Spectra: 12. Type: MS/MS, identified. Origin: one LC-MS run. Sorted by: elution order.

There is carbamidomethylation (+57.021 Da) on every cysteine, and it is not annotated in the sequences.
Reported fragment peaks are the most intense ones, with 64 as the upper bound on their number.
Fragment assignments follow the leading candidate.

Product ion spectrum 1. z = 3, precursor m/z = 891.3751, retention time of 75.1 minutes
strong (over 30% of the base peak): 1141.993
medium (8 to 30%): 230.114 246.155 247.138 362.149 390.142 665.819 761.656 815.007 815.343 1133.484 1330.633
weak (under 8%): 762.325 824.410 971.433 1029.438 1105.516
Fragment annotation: y19++ = 1141.993, y20+++ 13C = 815.343, b4 = 390.142, y12 = 1330.633, b3 = 230.114, y20+++ = 815.007, y12++ = 665.819, a4 = 362.149, y19-NH3++ = 1133.484, y16++ = 971.433, y10 = 1105.516, y7 = 824.410
ID: TGACPEDCKYCPQSGHYNTGLEK (0.90)
Molecular formula: C110H166N32O40S3; Theoretical neutral mass: 2671.1101 Da; Order not shown by the fragments: T1-A3, P5-D7, C8-C11, P12-Q13, S14-H16, Y17-K23

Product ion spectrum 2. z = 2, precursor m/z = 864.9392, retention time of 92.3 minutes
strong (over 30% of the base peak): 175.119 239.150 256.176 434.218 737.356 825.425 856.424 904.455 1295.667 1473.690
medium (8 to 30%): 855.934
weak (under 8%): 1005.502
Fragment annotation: y13 = 1473.690, b2-NH3 = 239.150, y7 = 904.455, b8 = 825.425, y13++ = 737.356, y1 = 175.119, precursor-NH3++ = 856.424, b2 = 256.176, b12 = 1295.667, y3 = 434.218, precursor-H2O++ = 855.934
ID: VRPGTAQDEVLEVCR (0.90)
Molecular formula: C71H121N23O25S; Theoretical neutral mass: 1727.8625 Da; Order not shown by the fragments: V1-R2, P3-D8, E9-E12, V13-C14

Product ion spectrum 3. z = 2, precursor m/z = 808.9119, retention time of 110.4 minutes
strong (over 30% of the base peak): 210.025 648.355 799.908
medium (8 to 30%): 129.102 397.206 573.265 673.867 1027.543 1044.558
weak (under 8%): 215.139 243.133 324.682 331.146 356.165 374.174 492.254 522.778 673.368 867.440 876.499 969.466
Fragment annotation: y5 = 648.355, precursor-H2O++ = 799.908, internal PALD = 397.206, y9 = 1044.558, y9-NH3 = 1027.543, b5 = 573.265, b2 = 243.133, b9 = 969.466, b3-H2O = 356.165, b3 = 374.174, y9++ = 522.778, a2 = 215.139
ID: EIMAQPALDPYRGR (0.90)
Molecular formula: C70H113N21O21S; Theoretical neutral mass: 1615.8141 Da; Order not shown by the fragments: E1-I2, A4-Q5, P6-D9, P10-R14

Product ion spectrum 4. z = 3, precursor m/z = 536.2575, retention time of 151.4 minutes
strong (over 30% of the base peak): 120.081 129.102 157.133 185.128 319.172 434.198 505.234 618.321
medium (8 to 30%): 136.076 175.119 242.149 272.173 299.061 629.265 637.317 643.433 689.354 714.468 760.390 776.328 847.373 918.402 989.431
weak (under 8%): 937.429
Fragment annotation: y5 = 505.234, y3 = 319.172, imm F = 120.081, internal AL-CO = 157.133, y6 = 618.321, internal AL = 185.128, y4 = 434.198, b7 = 776.328, y7 = 689.354, y8 = 760.390, imm Y = 136.076, y1 = 175.119, b8 = 847.373, b9 = 918.402, b10 = 989.431, b6 = 629.265
ID: GHYGVDFAAALADGSR (0.99)
Molecular formula: C70H103N21O23; Theoretical neutral mass: 1605.7536 Da; Order not shown by the fragments: G1-D6, G14-S15

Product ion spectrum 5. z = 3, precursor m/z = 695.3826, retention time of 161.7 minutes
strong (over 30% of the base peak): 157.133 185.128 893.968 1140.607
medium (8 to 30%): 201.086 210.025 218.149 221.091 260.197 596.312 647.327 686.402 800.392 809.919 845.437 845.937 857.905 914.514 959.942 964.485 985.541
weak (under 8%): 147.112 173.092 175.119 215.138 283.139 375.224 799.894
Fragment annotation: y16++ = 893.968, b2 = 185.128, a2 = 157.133, y10 = 1140.607, internal PANINH = 647.327, y16+++ = 596.312, y6 = 686.402, y8 = 914.514, y15++ 13C = 845.937, y14++ = 809.919, y15++ = 845.437, internal PAN = 283.139, y1 = 175.119
ID: AIIPANINHPEVEPMIIGR (0.90)
Molecular formula: C93H154N26O26S; Theoretical neutral mass: 2083.1248 Da; Order not shown by the fragments: A1-I2, N6-H9, P10-E11, V12-E13, P14-G18

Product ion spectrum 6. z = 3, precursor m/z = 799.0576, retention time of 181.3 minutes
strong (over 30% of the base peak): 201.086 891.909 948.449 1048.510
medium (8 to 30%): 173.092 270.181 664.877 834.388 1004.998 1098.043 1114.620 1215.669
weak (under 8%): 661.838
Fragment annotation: y16++ = 948.449, y15++ = 891.909, y18++ = 1048.510, b2 = 201.086, y17++ = 1004.998, y19++ = 1098.043, y14++ = 834.388, a2 = 173.092, y11++ = 661.838
ID: AEVSLIDETDTAERESEVFVR (0.90)
Molecular formula: C101H163N27O40; Theoretical neutral mass: 2394.1551 Da; Order not shown by the fragments: A1-E2, E8-D10, T11-R21

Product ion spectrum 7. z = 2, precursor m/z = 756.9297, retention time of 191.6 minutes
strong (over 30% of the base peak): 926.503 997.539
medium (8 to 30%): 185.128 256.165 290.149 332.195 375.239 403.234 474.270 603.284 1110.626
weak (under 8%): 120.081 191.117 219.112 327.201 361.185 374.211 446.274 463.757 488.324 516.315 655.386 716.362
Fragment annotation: y9 = 926.503, y10 = 997.539, b4 = 403.234, b3 = 256.165, y11 = 1110.626, a4 = 375.239, b2 = 185.128, y6 = 603.284, internal AFI = 332.195, internal AAF = 290.149, imm F = 120.081, y3 = 374.211, y7 = 716.362, b5 = 516.315, internal AF = 219.112, a5 = 488.324, y9++ = 463.757, internal AF-CO = 191.117
ID: LAAFIAPLIGGDAQR (0.99)
Molecular formula: C69H113N19O19; Theoretical neutral mass: 1511.8460 Da; Order not shown by the fragments: L1-A2, P7-L8, G10-D12, A13-R15

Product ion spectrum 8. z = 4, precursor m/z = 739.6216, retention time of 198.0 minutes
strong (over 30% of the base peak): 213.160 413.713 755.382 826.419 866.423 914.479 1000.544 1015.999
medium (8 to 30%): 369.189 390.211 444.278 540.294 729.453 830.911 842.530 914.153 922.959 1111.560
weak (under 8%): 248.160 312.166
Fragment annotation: y19++ = 1015.999, b8 = 826.419, y16++ = 866.423, y9 = 1000.544, b7 = 755.382, b8++ = 413.713, b7-H2O++ = 369.189, b5 = 540.294, b11 = 1111.560, y17++ = 922.959, y3 = 390.211, y15++ = 830.911, b6-H2O++ = 312.166
ID: HALAFTNAVGEIAEAEGHHPGLLTEWGK (0.90)
Molecular formula: C133H199N37O40; Theoretical neutral mass: 2954.4675 Da; Order not shown by the fragments: H1-F5, T6-N7, G10-E11, E14-H19, P20-E25, W26-K28

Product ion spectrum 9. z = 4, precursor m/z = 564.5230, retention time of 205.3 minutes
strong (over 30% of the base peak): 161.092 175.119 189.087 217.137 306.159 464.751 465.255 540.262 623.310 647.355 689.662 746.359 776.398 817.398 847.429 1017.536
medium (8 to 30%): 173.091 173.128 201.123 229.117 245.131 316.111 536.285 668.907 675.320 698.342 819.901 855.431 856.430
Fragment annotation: y8 = 817.398, y20+++ = 689.662, y7 = 746.359, y1 = 175.119, b2 = 189.087, a2 = 161.092, y14++ = 698.342, y4++ = 245.131, y6 = 675.320, y16++ = 819.901, internal AED = 316.111
ID: STAEDIDKALDAAHAAADAWGR (0.90)
Molecular formula: C95H147N29O35; Theoretical neutral mass: 2254.0614 Da; Order not shown by the fragments: S1-T2, A3-I6, D7-K8, A9-H14, A17-D18, A19-G21

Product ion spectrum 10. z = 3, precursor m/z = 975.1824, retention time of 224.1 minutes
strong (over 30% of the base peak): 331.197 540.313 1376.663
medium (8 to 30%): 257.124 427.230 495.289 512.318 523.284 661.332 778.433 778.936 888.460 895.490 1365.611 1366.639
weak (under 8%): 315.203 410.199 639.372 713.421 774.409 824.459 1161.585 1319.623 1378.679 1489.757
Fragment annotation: y3 = 331.197, b6 = 540.313, y13 = 1376.663, y6 = 661.332, b6-NH3 = 523.284, b3 = 257.124, b5 = 427.230, a6 = 512.318, y8 = 888.460, b5-NH3 = 410.199, y10 = 1161.585, internal PTVLVE = 639.372, y7 = 774.409, y14 = 1489.757
ID: AGQLGIPTVLVEGQALGGTCLNIGCIPSK (0.90)
Molecular formula: C126H215N35O40S2; Theoretical neutral mass: 2922.5307 Da; Order not shown by the fragments: A1-Q3, L4-G5, P7-A15, G17-T19, C20-L21, G24-I26, P27-K29

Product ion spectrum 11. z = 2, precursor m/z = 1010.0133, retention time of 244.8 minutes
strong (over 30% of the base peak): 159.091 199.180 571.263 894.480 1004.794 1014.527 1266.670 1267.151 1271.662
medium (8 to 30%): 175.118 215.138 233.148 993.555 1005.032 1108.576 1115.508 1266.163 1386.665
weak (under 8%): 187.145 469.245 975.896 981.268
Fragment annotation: imm W = 159.091, b5 = 571.263, b8 = 894.480, b12 = 1386.665, y2-H2O = 215.138, y2 = 233.148, b9 = 993.555, b10 = 1108.576
ID: FSQHAPLIVDYDWTLTI (0.90)
Molecular formula: C96H139N21O27; Theoretical neutral mass: 2018.0149 Da; Order not shown by the fragments: F1-A5, P6-I8, Y11-D12, W13-L15, T16-I17

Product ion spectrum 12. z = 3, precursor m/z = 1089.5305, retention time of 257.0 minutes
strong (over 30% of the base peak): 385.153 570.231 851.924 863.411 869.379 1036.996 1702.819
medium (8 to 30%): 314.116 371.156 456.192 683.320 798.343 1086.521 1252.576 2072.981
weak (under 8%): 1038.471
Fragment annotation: y18++ = 1036.996, y7 = 863.411, y14++ = 851.924, b10 = 869.379, b7 = 570.231, y14 = 1702.819, b4 = 385.153, b5 = 456.192, b8 = 683.320, internal PSAD = 371.156, b3 = 314.116, y19++ = 1086.521, b9 = 798.343, y18 = 2072.981
ID: (-17.03)-QAMAAGGIDALLVPSADPHLSEYLPGYWQGR (0.90)
Molecular formula: C148H220N38O44S; Theoretical neutral mass: 3265.5866 Da; Order not shown by the fragments: Q1-M3, P14-D17, P18-L24, P25-R31

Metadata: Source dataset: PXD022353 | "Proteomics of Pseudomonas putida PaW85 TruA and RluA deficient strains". Taxon: Pseudomonas putida KT2440. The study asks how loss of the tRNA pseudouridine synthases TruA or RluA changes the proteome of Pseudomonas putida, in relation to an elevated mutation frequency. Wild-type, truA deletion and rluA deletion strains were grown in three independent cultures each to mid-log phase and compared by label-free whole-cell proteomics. Sample details: strain: PaW85 (KT2440 isogenic); material: whole cells; genotype: wild type; medium: M9 glucose + casamino acids; time: mid-log phase. Cleaved with trypsin. Mass spectrometer used: LTQ Orbitrap XL.